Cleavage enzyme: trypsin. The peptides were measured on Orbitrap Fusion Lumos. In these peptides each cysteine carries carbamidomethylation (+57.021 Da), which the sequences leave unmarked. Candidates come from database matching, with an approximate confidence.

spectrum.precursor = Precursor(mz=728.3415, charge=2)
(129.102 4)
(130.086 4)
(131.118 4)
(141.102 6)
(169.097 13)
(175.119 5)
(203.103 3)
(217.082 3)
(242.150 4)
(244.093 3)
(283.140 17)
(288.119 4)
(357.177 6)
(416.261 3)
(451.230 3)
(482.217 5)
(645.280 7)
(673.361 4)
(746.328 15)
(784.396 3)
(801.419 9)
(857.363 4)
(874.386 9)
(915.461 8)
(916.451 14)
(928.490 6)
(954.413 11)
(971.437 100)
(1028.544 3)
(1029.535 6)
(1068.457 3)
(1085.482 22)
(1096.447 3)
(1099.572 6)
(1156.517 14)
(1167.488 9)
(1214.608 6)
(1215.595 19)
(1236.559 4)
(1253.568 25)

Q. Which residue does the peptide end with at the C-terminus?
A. Arginine (R)

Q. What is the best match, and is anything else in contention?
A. TTPANPQTYCFR 0.99

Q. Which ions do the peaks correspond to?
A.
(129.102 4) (unknown)
(130.086 4) (unknown)
(131.118 4) (unknown)
(141.102 6) (internal-PA-CO)
(169.097 13) (internal-PA)
(175.119 5) (y1)
(203.103 3) (b2)
(217.082 3) (unknown)
(242.150 4) (unknown)
(244.093 3) (unknown)
(283.140 17) (internal-PAN)
(288.119 4) (unknown)
(357.177 6) (unknown)
(416.261 3) (unknown)
(451.230 3) (unknown)
(482.217 5) (y3)
(645.280 7) (y4)
(673.361 4) (unknown)
(746.328 15) (y5)
(784.396 3) (unknown)
(801.419 9) (unknown)
(857.363 4) (y6-NH3)
(874.386 9) (y6)
(915.461 8) (unknown)
(916.451 14) (unknown)
(928.490 6) (unknown)
(954.413 11) (y7-NH3)
(971.437 100) (y7)
(1028.544 3) (unknown)
(1029.535 6) (unknown)
(1068.457 3) (y8-NH3)
(1085.482 22) (y8)
(1096.447 3) (unknown)
(1099.572 6) (unknown)
(1156.517 14) (y9)
(1167.488 9) (unknown)
(1214.608 6) (unknown)
(1215.595 19) (unknown)
(1236.559 4) (unknown)
(1253.568 25) (y10)

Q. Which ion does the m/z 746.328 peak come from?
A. The ion y5 accounts for m/z 746.328: the last 5 residues (TYCFR), charge 1+.

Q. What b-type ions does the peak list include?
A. b2.

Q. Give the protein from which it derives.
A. FAM194 C-terminal domain-containing protein (g.28662, A0A1B6GC16, Cuerna arida), residues 99 to 110; it is shared, with other genes numbering 1.

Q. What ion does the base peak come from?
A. Peak m/z 971.437 -> y7: the last 7 residues (PQTYCFR), charge 1+.